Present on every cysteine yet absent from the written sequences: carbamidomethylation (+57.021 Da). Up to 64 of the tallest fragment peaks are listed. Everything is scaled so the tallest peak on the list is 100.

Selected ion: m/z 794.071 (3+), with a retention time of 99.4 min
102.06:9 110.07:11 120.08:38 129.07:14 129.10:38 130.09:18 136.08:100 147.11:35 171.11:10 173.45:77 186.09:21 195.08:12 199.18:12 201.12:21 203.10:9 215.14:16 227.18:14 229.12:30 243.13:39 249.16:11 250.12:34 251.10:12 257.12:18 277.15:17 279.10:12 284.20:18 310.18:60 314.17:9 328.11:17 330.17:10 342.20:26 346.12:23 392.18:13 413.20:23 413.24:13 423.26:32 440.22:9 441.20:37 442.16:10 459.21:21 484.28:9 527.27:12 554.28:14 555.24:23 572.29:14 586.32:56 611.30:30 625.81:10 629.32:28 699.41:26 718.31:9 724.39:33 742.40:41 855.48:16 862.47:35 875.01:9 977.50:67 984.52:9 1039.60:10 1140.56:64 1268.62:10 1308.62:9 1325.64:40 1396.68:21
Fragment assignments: 147.11: y1 +K, 310.18: y2 +Y, 423.26: y3 +I, 586.32: y4 +Y, 699.41: y5 +L, 862.47: y6 +Y, 977.50: y7 +D, 1140.56: y8 +Y, 1268.62: y9 +Q, 1325.64: y10 +G, 1396.68: y11 +A, 346.12: b3 +ETD, 459.21: b4 +L, 572.29: b5 +L, 629.32: b6 +G, 742.40: b7 +L, 855.48: b8 +L, 984.52: b9 +E, 129.10: y1-18, 130.09: y1-17, 625.81: y9-18^2, 1308.62: y10-17, 328.11: b3-18, 441.20: b4-18, 554.28: b5-18, 611.30: b6-18, 724.39: b7-18, 102.06: a1, 203.10: a2, 129.07: internal AG, 171.11: internal LG, 186.09: internal GQ, 199.18: internal LL-28, 201.12: internal DL-28, 215.14: internal LE-28, 227.18: internal LL, 229.12: internal DL, 243.13: internal LE, 249.16: internal YL-28, 251.10: internal YD-28, 257.12: internal AGQ, 277.15: internal YL, 279.10: internal YD, 284.20: internal LLG, 314.17: internal LEA, 330.17: internal TDL, 342.20: internal DLL, 392.18: internal DYL, 413.24: internal GLLE, 440.22: internal YLY, 442.16: internal YDY, 555.24: internal YDYL, 136.08: Imm-Y
First choice: ETDLLGLLEAGQYDYLYIYK
Probability correct: 0.99
Mods: none | Elemental formula: C112H166N22O35 | Explained intensity: 84% | Backbone bonds with an ion: 17 of 19 | Measured neutral mass: 2379.191 Da

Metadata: The study's record names Sulfurospirillum multivorans and Sulfurospirillum cavolei NBRC 109482. The sample: material: cells; extract: crude extract, short SDS gel cleanup. Cleaved with trypsin. The instrument was Orbitrap Fusion, and the fragmentation method was HCD.